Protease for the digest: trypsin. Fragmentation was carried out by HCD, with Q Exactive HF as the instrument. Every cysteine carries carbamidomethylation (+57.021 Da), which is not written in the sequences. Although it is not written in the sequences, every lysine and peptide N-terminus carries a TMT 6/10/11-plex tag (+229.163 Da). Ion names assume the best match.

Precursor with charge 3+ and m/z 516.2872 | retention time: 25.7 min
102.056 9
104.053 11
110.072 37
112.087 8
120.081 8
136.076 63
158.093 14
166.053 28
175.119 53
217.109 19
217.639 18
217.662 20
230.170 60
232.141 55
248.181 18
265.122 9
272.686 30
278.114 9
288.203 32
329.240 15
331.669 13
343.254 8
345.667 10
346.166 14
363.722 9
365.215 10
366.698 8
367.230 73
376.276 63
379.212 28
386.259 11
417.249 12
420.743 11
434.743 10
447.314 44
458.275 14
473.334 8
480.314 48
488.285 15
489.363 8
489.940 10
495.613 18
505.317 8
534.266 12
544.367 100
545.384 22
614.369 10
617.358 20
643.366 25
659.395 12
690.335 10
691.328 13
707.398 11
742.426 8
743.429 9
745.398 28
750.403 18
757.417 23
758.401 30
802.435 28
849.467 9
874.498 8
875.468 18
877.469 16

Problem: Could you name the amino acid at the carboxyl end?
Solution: K = lysine.

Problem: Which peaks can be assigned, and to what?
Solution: 544.367 = y3; 367.230 = b1; 376.276 = y1; 136.076 = immonium Y; 230.170 = whole tag; 480.314 = b2; 447.314 = y2; 110.072 = immonium H; 272.686 = y3 2+; 379.212 = b4 2+; 757.417 = b4; 659.395 = y4; 104.053 = immonium M; 278.114 = int(YN)

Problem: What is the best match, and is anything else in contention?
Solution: HIYNMDPAK, 0.99